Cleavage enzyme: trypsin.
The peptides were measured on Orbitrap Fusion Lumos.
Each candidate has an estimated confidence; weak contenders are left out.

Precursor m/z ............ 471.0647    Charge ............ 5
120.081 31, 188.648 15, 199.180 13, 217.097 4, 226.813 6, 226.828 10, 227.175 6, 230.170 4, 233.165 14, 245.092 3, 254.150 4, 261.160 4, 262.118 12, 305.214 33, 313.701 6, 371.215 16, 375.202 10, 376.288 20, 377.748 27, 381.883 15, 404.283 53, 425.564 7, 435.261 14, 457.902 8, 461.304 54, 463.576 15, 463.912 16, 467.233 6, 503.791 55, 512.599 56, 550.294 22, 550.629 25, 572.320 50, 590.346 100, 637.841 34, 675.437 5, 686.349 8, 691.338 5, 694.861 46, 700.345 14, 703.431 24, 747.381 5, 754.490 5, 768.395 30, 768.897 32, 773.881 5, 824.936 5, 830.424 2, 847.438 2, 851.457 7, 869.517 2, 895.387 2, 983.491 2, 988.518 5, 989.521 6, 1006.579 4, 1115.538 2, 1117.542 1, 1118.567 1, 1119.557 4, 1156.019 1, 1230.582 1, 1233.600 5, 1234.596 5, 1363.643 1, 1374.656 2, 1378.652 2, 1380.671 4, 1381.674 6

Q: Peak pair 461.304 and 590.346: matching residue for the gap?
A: The spacing of 129.042 matches glutamate (E), whose residue mass is 129.043.

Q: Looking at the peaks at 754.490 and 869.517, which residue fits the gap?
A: The spacing of 115.027 matches aspartate (D), whose residue mass is 115.027.

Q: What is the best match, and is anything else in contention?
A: [TMTpro]-VGELLFNMHHDFK[TMTpro]R
ID confidence: very strong
Other contenders: none in contention

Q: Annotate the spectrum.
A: 120.081 = immonium F, 199.180 = int LL-CO, 227.175 = int LL, 233.165 = int LF-CO, 261.160 = int LF, 262.118 = int FN, 305.214 = intact tag, 375.202 = int LFN, 376.288 = a1+, 377.748 = y3++, 381.883 = y6+++, 404.283 = b1+, 425.564 = y7+++, 435.261 = y4++, 461.304 = b2+, 463.576 = y8+++, 463.912 = y8+++ isotope, 503.791 = y5++, 512.599 = y9+++, 550.294 = y10+++, 550.629 = y10+++ isotope, 572.320 = y6++, 590.346 = b3+, 637.841 = y7++, 675.437 = a4+, 686.349 = y8-NH3++, 694.861 = y8++, 703.431 = b4+, 754.490 = y3+, 768.395 = y9++, 768.897 = y9++ isotope, 824.936 = y10++, 869.517 = y4+, 1006.579 = y5+

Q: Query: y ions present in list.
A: y3, y4, y5, y6, y7, y8, y9 and y10.

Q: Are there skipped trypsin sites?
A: Missed sites: 1, after K13.